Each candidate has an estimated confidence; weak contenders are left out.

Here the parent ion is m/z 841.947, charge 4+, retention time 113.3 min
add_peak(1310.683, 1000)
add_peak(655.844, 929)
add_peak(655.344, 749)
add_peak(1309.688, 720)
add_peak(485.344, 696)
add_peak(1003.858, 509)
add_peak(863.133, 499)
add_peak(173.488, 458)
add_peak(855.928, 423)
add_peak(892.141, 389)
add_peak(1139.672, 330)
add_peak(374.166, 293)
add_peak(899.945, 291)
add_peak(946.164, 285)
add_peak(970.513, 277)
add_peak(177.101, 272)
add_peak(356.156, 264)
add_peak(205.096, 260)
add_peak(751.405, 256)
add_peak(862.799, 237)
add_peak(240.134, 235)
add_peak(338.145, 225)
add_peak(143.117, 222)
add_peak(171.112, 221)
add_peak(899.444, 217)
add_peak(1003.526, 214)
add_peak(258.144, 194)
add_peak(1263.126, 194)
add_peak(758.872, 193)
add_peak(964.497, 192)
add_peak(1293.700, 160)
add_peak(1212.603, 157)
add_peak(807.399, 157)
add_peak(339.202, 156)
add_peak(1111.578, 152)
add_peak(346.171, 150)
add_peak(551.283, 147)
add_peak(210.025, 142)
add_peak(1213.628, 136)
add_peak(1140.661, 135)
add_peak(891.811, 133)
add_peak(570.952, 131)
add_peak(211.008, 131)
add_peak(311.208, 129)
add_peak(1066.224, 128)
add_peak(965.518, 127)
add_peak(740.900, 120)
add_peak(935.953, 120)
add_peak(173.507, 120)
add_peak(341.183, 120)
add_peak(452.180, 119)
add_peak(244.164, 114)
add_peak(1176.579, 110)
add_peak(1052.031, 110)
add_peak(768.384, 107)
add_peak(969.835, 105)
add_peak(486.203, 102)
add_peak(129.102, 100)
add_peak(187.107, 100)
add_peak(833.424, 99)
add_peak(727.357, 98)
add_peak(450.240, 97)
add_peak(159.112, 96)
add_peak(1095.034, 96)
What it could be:
  GISVTAYSPLGSPDRPSAKPEDPSLLEDPKIK - 0.90
Molecular formula: C149H242N38O50
Calculated monoisotopic mass: 3363.7562 Da
Share of listed intensity explained: 37%
Source protein: Aldose reductase-related protein 2 (Akr1b8, P45377)
Taxon: Mus musculus
Order not shown by the fragments: G1-I2, P9-K19, P20-D22, P23-D28, P29-K32
Interpreted peaks:
ion	m/z
y1-H2O	129.102
a2	143.117
b2	171.112
b3-H2O	240.134
b3	258.144
b4-H2O	339.202
int(DPK)	341.183
y4	485.344
y13²⁺	740.900
y24³⁺	862.799
y24³⁺+i	863.133
y25³⁺	891.811
y25³⁺+i	892.141
y26³⁺	946.164
y27³⁺	969.835
y28³⁺	1003.526
y28³⁺+i	1003.858
y10	1139.672
y24²⁺	1293.700
b26-H2O²⁺	1309.688
Probably co-isolated: STGGAPTFNVTVTMTAK (2+, m/z 841.92): b5 374.166, y4 450.240, y5 551.283, y7 751.405, y10 1111.578

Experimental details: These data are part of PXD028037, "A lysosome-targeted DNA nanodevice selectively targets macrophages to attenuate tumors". This sample is of Mus musculus origin. Enzymatic digestion was performed using trypsin. Instrument used: Orbitrap Fusion Lumos. Fragmentation used: HCD.